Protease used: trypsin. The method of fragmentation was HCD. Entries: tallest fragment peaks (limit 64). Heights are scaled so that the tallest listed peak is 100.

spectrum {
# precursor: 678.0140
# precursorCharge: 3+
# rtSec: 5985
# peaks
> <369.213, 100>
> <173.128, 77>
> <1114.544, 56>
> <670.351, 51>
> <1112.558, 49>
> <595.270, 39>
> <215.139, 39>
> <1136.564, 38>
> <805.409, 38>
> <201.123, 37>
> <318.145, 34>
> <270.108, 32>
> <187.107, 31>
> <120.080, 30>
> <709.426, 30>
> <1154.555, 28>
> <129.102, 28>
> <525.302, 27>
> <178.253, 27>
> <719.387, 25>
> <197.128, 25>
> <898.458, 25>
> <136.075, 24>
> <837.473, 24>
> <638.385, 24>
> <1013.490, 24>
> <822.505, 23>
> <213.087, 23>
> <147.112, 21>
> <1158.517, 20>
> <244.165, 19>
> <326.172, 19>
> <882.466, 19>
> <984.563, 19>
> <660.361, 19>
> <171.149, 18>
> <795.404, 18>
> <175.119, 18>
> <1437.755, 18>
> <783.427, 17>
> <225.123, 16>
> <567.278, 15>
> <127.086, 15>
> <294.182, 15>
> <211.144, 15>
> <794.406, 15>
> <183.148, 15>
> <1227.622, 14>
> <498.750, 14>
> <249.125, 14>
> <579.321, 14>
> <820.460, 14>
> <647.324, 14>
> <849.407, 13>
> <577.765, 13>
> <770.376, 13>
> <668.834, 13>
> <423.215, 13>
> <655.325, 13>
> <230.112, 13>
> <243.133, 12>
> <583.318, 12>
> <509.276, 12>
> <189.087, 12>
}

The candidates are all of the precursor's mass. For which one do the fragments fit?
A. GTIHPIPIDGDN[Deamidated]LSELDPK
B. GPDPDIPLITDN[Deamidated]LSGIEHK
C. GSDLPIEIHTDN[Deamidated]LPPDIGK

B
Ion types: b and y; matched: 2 for A, 13 for B and 2 for C.

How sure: very strong, 98%
Peak labels:
127.086 → a2
129.102 → y1-H2O
147.112 → y1
270.108 → b3
326.172 → int(PDI)
509.276 → y4-NH3
567.278 → a6
583.318 → y5
595.270 → b6
655.325 → int(PLITDN[Deamidated])
670.351 → y6
719.387 → y13++
783.427 → y7
805.409 → b8
898.458 → y8
1013.490 → y9
1114.544 → y10
1227.622 → y11
1437.755 → y13